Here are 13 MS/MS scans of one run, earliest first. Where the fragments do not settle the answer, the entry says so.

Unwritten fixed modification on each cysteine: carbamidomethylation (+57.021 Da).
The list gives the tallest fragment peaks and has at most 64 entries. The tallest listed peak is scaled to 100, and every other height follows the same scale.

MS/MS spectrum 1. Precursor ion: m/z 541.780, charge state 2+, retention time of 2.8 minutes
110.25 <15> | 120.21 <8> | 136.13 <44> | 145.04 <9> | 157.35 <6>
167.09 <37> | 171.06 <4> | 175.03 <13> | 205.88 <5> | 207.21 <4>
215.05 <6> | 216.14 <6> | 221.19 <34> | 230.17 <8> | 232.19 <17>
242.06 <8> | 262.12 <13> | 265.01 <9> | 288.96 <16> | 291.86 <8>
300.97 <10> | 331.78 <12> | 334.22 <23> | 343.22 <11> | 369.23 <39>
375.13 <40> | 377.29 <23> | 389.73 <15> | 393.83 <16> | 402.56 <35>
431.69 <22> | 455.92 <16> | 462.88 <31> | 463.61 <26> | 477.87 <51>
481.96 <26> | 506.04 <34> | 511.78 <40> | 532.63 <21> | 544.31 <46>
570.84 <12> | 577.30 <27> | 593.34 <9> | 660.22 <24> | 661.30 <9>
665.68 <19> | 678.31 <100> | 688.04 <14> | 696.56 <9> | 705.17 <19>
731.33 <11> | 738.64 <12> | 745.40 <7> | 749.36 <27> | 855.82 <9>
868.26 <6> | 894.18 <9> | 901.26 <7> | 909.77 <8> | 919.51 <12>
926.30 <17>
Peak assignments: 175.03 [y1 +R], 232.19 [y2 +G], 369.23 [y3 +H], 678.31 [y6 +TAH], 749.36 [y7 +A], 375.13 [y7²⁺], 431.69 [y8²⁺ +L], 919.51 [y9 +G], 221.19 [b2 +YG], 334.22 [b3 +L], 215.05 [y2-NH3], 731.33 [y7-H2O], 377.29 [a4], 577.30 [y5 or b6], 532.63 [parent-H2O²⁺]
Leading candidate: YGLATAHHGR
Chance of being right: 99%
Next best: -

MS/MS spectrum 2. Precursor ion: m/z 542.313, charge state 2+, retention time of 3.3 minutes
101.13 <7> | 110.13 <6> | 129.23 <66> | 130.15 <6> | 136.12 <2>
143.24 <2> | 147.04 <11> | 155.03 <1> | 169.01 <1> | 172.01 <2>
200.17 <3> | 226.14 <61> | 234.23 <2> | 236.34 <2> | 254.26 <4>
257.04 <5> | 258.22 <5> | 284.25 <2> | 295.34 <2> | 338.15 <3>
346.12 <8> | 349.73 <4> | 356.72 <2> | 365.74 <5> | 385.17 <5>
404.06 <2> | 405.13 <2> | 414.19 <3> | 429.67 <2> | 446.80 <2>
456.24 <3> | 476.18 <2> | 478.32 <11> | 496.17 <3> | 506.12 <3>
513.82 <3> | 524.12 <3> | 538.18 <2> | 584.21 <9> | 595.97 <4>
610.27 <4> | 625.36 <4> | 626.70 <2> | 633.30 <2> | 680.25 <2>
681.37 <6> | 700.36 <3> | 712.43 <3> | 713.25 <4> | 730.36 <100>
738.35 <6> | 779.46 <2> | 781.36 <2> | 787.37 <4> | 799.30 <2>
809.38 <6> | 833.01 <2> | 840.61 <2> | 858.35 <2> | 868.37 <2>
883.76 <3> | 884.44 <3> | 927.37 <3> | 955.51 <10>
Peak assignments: 147.04 [y1 +K], 346.12 [y3 +AQ], 730.36 [y7], 365.74 [y7²⁺], 429.67 [y8²⁺ +K], 955.51 [y9 +P], 478.32 [y9²⁺], 513.82 [y10²⁺ +A], 226.14 [b3 +GAP], 538.18 [b6 +KPS], 625.36 [b7 +S], 738.35 [b8 +L], 809.38 [b9 +A], 257.04 [y2-H2O], 712.43 [y7-H2O], 713.25 [y7-NH3], 101.13 [a2]
Leading candidate: GAPKPSSLAQK
Chance of being right: 99%
Next best: -

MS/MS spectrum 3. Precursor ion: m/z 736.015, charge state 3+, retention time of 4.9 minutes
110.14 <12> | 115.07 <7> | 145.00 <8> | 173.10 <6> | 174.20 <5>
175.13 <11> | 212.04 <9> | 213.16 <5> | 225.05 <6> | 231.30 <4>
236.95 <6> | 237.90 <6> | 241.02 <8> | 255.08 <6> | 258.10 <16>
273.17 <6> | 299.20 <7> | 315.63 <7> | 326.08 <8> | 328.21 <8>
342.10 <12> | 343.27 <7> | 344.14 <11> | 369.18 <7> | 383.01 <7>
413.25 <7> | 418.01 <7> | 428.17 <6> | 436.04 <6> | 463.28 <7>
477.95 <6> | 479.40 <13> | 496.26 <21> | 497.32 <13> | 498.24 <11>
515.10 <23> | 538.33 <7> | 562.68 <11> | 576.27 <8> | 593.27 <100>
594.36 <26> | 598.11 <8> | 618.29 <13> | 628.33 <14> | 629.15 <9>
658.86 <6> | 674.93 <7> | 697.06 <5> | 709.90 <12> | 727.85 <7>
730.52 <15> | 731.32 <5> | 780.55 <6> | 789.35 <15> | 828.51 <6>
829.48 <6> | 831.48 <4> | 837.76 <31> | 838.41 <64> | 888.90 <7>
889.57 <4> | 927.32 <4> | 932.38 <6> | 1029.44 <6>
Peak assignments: 175.13 [y1 +R], 496.26 [y4 +PSH], 593.27 [y5 +P], 831.48 [y7 +TH], 932.38 [y8 +T], 1029.44 [y9 +P], 658.86 [y12²⁺ +SSL], 837.76 [y15²⁺ +PCT], 173.10 [b2 +AT], 344.14 [b4 +GN], 576.27 [y5-NH3], 212.04 [b3-H2O], 326.08 [b4-H2O], 413.25 [b5-H2O], 145.00 [a2], 789.35 [b8 or y14²⁺], 110.14 [imm(H)], 594.36 [y5+i]
Leading candidate: ATGNSTPCTSSLPTTHPPSHR
Chance of being right: 99%
Next best: -

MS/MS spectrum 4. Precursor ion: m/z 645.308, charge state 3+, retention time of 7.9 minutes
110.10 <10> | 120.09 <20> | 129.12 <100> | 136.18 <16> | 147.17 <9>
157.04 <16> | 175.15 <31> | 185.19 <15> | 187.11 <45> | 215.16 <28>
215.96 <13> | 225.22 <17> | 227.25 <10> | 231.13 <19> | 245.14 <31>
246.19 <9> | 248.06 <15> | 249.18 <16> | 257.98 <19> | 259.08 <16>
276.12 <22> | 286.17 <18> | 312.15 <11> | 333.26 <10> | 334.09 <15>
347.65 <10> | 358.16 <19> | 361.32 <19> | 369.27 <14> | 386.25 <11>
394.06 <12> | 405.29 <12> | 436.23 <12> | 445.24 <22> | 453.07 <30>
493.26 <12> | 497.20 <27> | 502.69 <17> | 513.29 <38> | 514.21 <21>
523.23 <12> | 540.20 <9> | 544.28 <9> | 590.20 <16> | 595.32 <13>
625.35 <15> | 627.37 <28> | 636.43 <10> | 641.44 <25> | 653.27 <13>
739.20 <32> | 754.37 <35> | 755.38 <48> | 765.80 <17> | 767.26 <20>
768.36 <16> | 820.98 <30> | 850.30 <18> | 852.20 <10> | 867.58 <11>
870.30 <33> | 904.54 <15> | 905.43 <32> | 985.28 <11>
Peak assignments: 175.15 [y1 +R], 595.32 [y4 +EYK], 755.38 [y5 +C], 870.30 [y6 +D], 985.28 [y7 +D], 493.26 [y7²⁺], 765.80 [y12²⁺], 276.12 [b2 +FK], 850.30 [b7], 157.04 [y1-H2O], 286.17 [y2-NH3], 386.25 [b3-H2O], 590.20 [b10²⁺ or y9-H2O²⁺], 120.09 [imm(F)], 136.18 [imm(Y)]
Leading candidate: FKQFEGLVDDCEYKR
Chance of being right: 99%
Next best: -

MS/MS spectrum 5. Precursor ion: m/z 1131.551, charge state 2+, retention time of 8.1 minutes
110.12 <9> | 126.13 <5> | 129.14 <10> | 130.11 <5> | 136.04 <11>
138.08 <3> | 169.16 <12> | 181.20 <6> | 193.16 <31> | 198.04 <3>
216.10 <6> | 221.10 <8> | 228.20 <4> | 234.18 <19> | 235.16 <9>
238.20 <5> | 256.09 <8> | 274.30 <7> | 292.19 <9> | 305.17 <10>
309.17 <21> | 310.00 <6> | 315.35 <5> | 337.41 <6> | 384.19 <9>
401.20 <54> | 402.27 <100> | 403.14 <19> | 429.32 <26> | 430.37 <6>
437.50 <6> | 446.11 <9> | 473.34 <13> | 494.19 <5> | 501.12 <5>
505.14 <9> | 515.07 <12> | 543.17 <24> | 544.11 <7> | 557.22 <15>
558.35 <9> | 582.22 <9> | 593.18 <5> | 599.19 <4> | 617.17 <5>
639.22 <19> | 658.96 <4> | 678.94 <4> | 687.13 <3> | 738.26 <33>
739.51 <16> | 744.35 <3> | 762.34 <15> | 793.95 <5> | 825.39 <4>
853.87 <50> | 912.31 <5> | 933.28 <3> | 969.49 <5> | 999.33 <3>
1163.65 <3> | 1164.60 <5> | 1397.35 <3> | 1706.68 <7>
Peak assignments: 234.18 [y2 +SK], 305.17 [y3 +A], 402.27 [y4 +P], 473.34 [y5 +A], 738.26 [y8 +PPA], 825.39 [y9 +S], 505.14 [y11²⁺ +PS], 1163.65 [y13 +PG], 582.22 [y13²⁺], 853.87 [y18²⁺], 429.32 [b4], 557.22 [b5 +Q], 129.14 [y1-H2O], 216.10 [y2-H2O], 384.19 [y4-H2O], 181.20 [a2], 238.20 [a3], 401.20 [a4], 110.12 [imm(H)], 136.04 [imm(Y)], 403.14 [y4+i], 430.37 [b4+i]
Leading candidate: (pyro)-QPGYQPPNPHPGPSSPPAAPASK
Chance of being right: 99%
Next best: -

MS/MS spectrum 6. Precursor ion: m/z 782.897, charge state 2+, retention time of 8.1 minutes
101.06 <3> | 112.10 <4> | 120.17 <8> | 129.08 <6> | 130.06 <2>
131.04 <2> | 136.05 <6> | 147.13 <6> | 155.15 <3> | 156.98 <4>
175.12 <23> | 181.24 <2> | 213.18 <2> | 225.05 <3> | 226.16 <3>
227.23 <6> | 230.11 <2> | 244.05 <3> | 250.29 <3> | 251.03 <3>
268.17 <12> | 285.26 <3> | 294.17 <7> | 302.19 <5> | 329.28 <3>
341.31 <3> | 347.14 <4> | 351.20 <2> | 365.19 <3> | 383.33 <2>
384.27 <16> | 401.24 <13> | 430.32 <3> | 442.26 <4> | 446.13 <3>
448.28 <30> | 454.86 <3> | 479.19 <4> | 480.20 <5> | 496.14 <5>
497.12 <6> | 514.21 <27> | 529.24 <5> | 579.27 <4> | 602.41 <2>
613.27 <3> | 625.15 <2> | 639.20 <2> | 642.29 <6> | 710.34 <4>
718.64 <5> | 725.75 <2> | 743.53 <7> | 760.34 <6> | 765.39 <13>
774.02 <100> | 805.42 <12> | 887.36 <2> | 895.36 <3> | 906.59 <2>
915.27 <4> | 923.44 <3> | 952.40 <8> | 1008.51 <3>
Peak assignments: 175.12 [y1 +R], 401.24 [y3 +PE], 529.24 [y4 +Q], 642.29 [y5 +L], 805.42 [y6 +Y], 952.40 [y7 +F], 285.26 [b2 +QR], 514.21 [b4 +ND], 613.27 [b5 +V], 760.34 [b6 +F], 923.44 [b7 +Y], 384.27 [y3-NH3], 268.17 [b2-NH3], 496.14 [b4-H2O], 497.12 [b4-NH3], 101.06 [a1], 1008.51 [a8], 774.02 [parent-H2O²⁺], 120.17 [imm(F)], 136.05 [imm(Y)]
Leading candidate: QRNDVFYLQPER
Chance of being right: 99%
Next best: -

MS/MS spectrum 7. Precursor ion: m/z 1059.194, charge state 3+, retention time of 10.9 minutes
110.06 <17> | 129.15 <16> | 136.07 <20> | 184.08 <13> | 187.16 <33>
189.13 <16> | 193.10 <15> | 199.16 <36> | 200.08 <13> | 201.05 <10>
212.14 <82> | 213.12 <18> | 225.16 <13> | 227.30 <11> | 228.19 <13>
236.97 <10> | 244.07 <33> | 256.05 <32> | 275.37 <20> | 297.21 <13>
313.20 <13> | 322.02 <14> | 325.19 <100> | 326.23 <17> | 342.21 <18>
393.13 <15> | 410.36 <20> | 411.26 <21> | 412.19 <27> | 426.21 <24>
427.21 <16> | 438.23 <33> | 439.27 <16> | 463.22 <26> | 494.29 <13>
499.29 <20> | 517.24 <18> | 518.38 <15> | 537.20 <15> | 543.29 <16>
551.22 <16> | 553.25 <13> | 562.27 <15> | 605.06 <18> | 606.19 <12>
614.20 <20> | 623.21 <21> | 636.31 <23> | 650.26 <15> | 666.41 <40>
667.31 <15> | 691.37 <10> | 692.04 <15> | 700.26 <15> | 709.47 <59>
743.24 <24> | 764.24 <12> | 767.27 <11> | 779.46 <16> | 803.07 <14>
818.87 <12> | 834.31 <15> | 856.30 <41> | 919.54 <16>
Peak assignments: 412.19 [y3 +HKK], 499.29 [y4 +S], 614.20 [y5 +D], 743.24 [y6 +E], 856.30 [y7 +I], 709.47 [y13²⁺], 623.21 [b6], 256.05 [b3-H2O], 834.31 [b8-H2O], 110.06 [imm(H)], 136.07 [imm(Y)]
Leading candidate: DTGEGYQTPNIILDIQPGGNHVIEDSHKK
Chance of being right: 90%
Next best: -

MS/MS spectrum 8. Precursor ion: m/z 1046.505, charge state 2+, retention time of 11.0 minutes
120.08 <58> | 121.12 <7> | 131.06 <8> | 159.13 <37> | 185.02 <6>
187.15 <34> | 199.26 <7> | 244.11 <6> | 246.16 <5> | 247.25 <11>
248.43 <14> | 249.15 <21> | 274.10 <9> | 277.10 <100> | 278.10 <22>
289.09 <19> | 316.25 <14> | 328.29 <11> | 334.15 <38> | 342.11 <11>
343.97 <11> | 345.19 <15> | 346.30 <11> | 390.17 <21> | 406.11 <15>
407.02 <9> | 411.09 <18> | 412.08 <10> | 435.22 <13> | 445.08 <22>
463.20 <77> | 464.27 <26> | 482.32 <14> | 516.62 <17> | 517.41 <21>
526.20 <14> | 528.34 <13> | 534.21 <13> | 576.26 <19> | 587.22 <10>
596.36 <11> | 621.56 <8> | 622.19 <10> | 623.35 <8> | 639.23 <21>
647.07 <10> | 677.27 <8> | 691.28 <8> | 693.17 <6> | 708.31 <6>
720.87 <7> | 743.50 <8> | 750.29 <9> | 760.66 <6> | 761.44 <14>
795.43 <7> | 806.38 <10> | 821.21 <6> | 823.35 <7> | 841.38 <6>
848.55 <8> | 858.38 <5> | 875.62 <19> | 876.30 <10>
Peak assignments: 406.11 [y4], 534.21 [y5 +Q], 761.44 [y7 +NI], 187.15 [b2 +SV], 334.15 [b3 +F], 463.20 [b4 +E], 576.26 [b5 +I], 743.50 [y7-H2O], 858.38 [y8-NH3], 316.25 [b3-H2O], 159.13 [a2], 435.22 [a4], 708.31 [a6], 120.08 [imm(F)], 464.27 [b4+i]
Leading candidate: SVFEICPSPAENNIQGTTK
Chance of being right: 98%
Next best: -

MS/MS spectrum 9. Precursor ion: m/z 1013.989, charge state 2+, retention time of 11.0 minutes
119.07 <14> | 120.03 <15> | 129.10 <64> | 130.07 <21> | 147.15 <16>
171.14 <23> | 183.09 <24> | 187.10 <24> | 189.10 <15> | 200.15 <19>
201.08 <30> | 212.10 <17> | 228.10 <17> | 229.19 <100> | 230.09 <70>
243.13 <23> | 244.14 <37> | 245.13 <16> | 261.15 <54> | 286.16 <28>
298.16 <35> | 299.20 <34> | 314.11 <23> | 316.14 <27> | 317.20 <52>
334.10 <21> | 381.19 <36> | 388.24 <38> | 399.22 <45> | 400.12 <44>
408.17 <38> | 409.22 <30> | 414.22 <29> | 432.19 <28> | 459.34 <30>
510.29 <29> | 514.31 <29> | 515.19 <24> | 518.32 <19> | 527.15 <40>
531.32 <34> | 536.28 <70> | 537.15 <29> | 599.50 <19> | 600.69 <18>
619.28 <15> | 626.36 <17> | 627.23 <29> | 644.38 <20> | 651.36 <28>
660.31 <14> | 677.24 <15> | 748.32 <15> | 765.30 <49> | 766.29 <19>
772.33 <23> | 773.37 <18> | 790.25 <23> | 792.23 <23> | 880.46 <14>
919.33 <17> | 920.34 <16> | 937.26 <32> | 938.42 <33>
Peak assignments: 147.15 [y1 +K], 261.15 [y2 +N], 408.17 [y3 +F], 536.28 [y4 +K], 651.36 [y5 +D], 765.30 [y6 +N], 880.46 [y7 +D], 937.26 [y8 +G], 599.50 [y10²⁺ +FL], 229.19 [b2 +LD], 316.14 [b3 +S], 644.38 [b6 +TQV], 129.10 [y1-H2O], 243.13 [y2-H2O], 518.32 [y4-H2O], 748.32 [y6-NH3], 298.16 [b3-H2O], 399.22 [b4-H2O], 527.15 [b5-H2O], 626.36 [b6-H2O], 627.23 [b6-NH3], 201.08 [a2], 120.03 [imm(F)], 537.15 [y4+i], 766.29 [y6+i]
Leading candidate: LDSTQVGEFLGDNDKFNK
Chance of being right: 99%
Next best: -

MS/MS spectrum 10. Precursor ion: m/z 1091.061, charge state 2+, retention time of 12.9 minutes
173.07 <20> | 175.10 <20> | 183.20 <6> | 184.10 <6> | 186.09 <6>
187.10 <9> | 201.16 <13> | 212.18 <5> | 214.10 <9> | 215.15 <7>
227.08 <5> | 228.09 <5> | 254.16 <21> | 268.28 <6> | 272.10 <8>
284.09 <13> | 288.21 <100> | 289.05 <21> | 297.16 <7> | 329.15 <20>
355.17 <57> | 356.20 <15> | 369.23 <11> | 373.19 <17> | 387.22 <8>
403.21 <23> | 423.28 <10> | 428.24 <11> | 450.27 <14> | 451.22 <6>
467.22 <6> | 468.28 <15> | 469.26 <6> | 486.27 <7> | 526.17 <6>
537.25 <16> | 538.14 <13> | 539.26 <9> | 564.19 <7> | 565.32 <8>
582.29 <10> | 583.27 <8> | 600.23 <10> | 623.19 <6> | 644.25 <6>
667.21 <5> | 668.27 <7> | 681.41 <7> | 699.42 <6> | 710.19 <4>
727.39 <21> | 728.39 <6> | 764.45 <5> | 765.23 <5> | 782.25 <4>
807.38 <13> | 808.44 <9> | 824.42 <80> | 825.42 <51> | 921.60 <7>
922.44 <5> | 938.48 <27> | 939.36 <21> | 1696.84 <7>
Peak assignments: 175.10 [y1 +R], 288.21 [y2 +L], 403.21 [y3 +D], 727.39 [y6 +PNI], 824.42 [y7 +P], 938.48 [y8 +N], 173.07 [b2 +AT], 272.10 [b3 +V], 373.19 [b4 +T], 486.27 [b5 +I], 600.23 [b6 +N], 699.42 [b7 +V], 807.38 [y7-NH3], 921.60 [y8-NH3], 254.16 [b3-H2O], 355.17 [b4-H2O], 468.28 [b5-H2O], 582.29 [b6-H2O], 681.41 [b7-H2O], 356.20 [b4-H2O+i], 728.39 [y6+i], 825.42 [y7+i], 922.44 [y8-NH3+i]
Leading candidate: ATVTINVTDVNDNPPNIDLR
Chance of being right: 99%
Next best: -

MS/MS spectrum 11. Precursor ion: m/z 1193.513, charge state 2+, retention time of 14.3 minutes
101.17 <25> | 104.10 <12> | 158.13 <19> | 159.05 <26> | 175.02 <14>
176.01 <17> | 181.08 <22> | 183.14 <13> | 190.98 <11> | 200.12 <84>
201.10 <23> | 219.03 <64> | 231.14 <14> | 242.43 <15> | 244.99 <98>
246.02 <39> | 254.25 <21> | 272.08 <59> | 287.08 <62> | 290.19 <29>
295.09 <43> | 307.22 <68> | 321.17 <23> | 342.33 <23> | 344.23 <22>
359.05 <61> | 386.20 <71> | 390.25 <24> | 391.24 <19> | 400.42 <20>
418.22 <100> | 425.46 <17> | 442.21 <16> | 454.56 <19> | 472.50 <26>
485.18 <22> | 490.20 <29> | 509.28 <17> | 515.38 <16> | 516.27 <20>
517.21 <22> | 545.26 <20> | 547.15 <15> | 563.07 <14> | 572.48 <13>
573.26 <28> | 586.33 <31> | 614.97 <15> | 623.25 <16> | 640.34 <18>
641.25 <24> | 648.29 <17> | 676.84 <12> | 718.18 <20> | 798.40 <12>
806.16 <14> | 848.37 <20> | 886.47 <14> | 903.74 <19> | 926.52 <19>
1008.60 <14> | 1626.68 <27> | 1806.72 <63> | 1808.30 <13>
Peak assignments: 175.02 [y1 +R], 485.18 [y3 +FY], 586.33 [y4 +T], 848.37 [y6 +MM], 1008.60 [y7 +C], 640.34 [y10²⁺ +ITG], 219.03 [b2 +MS], 290.19 [b3 +A], 418.22 [b4 +Q], 517.21 [b5 +V], 158.13 [y1-NH3], 321.17 [y2-NH3], 272.08 [b3-H2O], 190.98 [a2], 390.25 [a4]
Leading candidate: MSAQVPMNM(ox)TITGCMMTFYR
Chance of being right: 55%
Next best: MSAQVPM(ox)NMTITGCMMTFYR (prob. 40%)

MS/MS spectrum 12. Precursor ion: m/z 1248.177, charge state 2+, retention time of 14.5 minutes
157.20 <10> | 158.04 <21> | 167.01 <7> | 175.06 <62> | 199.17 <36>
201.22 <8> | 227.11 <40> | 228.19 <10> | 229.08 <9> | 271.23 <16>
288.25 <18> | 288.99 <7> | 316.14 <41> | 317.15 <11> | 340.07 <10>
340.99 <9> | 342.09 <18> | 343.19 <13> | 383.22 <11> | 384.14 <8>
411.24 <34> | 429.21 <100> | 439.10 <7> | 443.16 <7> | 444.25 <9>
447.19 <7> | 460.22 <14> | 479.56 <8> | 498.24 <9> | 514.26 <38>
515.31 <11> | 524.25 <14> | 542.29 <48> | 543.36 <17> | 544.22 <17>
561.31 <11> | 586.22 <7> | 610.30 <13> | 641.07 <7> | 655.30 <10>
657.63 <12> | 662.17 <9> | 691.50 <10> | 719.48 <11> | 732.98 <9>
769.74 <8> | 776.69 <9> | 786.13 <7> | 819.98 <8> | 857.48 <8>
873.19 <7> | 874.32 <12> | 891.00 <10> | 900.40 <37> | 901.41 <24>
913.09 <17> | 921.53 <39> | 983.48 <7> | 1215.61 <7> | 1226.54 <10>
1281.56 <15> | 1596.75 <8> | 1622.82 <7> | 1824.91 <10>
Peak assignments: 175.06 [y1 +R], 288.25 [y2 +L], 460.22 [y4 +TA], 900.40 [y9], 641.07 [y13²⁺], 1596.75 [y15 +CR], 227.11 [b2 +IL], 429.21 [b4 +SD], 542.29 [b5 +L], 655.30 [b6 +L], 1215.61 [b10], 891.00 [b16²⁺], 983.48 [b18²⁺ +LA], 158.04 [y1-NH3], 342.09 [y3-NH3], 443.16 [y4-NH3], 411.24 [b4-H2O], 524.25 [b5-H2O], 199.17 [a2], 514.26 [a5 or y5-NH3], 543.36 [b5+i], 901.41 [y9+i]
Leading candidate: ILSDLLPFCRPGPEGQLAATALR
Chance of being right: 99%
Next best: -

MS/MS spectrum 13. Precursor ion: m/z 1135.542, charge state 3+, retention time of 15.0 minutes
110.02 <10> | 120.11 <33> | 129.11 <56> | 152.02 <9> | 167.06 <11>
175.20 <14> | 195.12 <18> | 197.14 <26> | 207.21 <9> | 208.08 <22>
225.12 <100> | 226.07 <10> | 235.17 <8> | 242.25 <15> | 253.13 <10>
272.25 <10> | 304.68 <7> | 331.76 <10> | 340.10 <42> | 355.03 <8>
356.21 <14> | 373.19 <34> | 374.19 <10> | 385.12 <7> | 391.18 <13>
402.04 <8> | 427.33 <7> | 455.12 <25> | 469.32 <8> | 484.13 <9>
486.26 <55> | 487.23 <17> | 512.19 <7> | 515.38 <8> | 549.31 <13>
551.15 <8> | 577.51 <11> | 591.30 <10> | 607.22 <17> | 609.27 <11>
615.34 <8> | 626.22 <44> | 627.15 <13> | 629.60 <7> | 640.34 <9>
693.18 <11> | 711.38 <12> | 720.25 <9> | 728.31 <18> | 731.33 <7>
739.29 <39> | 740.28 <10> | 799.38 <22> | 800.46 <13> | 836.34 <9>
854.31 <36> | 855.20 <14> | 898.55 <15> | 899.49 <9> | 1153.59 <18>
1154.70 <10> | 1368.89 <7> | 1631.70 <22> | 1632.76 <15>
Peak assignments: 175.20 [y1 +R], 373.19 [y3 +PT], 486.26 [y4 +L], 615.34 [y5 +E], 728.31 [y6 +L], 799.38 [y7 +A], 898.55 [y8 +V], 1153.59 [y11 +PSA], 577.51 [y11²⁺], 1631.70 [y15], 225.12 [b2 +SH], 340.10 [b3 +D], 455.12 [b4 +D], 512.19 [b5 +G], 626.22 [b6 +N], 739.29 [b7 +I], 854.31 [b8 +D], 693.18 [b13²⁺], 355.03 [y3-H2O], 356.21 [y3-NH3], 469.32 [y4-NH3], 208.08 [b2-NH3], 304.68 [b6-H2O²⁺], 836.34 [b8-H2O], 197.14 [a2], 484.13 [a5 or b9²⁺], 711.38 [y6-NH3 or a7], 110.02 [imm(H)], 120.11 [imm(F)], 374.19 [y3+i], 487.23 [y4+i], 627.15 [b6+i], 740.28 [b7+i], 800.46 [y7+i], 855.20 [b8+i], 899.49 [y8+i], 1154.70 [y11+i], 1632.76 [y15+i]
Leading candidate: SHDDGNIDLESDSFLKFDSEPSAVALELPTR
Chance of being right: 99%
Next best: -

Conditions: Spectral libraries for DIA and PRM assays of viral proteins were also generated. Enzymatic digestion was performed using trypsin. The data come from Orbitrap Fusion Lumos. MS2 resolution: low (0.5 m/z tolerance).